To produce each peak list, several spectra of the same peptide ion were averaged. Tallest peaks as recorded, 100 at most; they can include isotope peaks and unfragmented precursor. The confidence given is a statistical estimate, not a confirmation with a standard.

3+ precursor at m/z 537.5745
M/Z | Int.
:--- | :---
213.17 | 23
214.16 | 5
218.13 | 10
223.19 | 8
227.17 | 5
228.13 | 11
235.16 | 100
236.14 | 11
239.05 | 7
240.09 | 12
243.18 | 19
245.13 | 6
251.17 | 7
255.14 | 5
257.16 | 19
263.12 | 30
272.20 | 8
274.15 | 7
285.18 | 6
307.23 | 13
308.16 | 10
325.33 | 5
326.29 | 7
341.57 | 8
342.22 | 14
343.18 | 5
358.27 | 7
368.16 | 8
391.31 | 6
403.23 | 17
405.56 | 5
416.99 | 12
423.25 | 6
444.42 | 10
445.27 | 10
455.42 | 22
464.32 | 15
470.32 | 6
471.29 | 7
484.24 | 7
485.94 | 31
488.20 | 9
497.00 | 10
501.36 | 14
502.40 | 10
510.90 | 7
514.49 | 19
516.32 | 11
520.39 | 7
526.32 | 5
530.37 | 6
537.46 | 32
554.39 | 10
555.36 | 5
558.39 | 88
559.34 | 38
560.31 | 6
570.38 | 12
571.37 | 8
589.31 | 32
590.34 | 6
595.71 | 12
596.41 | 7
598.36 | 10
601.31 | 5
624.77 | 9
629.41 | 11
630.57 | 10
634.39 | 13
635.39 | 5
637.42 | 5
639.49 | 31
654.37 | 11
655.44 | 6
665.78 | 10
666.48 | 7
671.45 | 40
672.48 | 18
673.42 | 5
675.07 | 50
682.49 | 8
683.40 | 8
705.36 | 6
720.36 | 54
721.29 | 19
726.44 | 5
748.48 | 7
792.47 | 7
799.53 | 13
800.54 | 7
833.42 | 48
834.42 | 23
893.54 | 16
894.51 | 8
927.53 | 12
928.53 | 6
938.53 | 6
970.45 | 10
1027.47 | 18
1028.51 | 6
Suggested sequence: N[Deamidated]FASYGHLMGEMPR
Estimated confidence: firm, 99%
Molecular formula: C70H103N19O21S2
Calculated mass: 1609.7017 Da
Matched intensity: 38%
Protein match: Selenide, water dikinase (selD, P16456)
Location: 277-290
Species: Escherichia coli
Order not fixed by the main ion series: S4-Y5, G10-E11, P13-R14
Interpreted peaks:
mz,ion
235.16,a2
245.13,b2-H2O
255.14,y2-NH3
263.12,b2
272.20,y2
403.23,y3
485.94,y8^2+
514.49,y9^2+
589.31,y5
590.34,y5 isotope
595.71,y10^2+ or b11-H2O^2+
639.49,y11^2+
675.07,y12^2+
720.36,y6
721.29,y6 isotope
748.48,y13^2+
833.42,y7
834.42,y7 isotope
970.45,y8
1027.47,y9
1028.51,y9 isotope

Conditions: The material is from Escherichia coli. Spectra were acquired by HCD fragmentation. Low-resolution MS/MS; allow 0.5 m/z on fragment masses.